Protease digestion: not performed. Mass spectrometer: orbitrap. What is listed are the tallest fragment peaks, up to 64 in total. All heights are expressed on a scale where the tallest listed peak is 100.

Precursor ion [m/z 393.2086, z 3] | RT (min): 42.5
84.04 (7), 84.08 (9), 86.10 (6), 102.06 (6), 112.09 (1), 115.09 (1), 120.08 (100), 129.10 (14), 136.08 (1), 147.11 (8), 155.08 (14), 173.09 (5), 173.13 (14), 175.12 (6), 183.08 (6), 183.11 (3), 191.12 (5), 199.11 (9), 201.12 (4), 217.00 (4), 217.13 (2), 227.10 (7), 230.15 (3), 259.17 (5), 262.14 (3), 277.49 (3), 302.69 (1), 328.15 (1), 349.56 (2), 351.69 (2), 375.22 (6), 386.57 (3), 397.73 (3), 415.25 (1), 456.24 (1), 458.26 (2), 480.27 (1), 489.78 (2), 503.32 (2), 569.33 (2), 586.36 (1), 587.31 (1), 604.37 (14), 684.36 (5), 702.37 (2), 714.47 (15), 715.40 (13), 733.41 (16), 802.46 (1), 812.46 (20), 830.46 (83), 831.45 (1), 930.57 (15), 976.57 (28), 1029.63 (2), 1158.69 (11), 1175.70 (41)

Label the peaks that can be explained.
ion	m/z
y1 +K	147.11
y2 +D	262.14
y3 +L	375.22
y4 +K	503.32
y5 +T	604.37
y5²⁺	302.69
y6 +E	733.41
y7 +P	830.46
y7³⁺	277.49
y1-H2O	129.10
y5-H2O	586.36
y6-H2O	715.40
y7-H2O	812.46
y8-H2O²⁺	480.27
b2-H2O	183.08
a1	102.06
a2	173.09
internal PE-CO	199.11
internal PE	227.10
internal TK	230.15
internal PET	328.15
internal TKLD	458.26
internal PETKL	569.33
internal PETKLD	684.36
immonium E-H2O	84.04
immonium K-NH3	84.08
immonium L/I	86.10
immonium F	120.08

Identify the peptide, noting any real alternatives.
#1 EAFPETKLDK	99%